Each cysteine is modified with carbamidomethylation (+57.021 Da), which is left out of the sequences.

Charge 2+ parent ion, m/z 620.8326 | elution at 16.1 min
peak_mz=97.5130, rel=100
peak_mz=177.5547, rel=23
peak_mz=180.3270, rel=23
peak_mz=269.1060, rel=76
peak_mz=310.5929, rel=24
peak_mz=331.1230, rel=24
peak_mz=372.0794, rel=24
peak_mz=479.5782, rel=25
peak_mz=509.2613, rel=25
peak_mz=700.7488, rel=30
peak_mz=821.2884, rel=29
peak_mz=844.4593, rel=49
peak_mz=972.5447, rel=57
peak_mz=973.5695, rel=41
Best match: MHKDINKAQR
Confidence: 60%
Observed mass: 1239.651 Da
Annotation: y7 = 844.4593 | y8 = 972.5447 | b2 = 269.1060

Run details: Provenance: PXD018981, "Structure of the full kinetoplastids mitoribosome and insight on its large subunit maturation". The study's record names Leishmania tarentolae and Trypanosoma cruzi cruzi. The protease here was trypsin. Instrument | Q Exactive.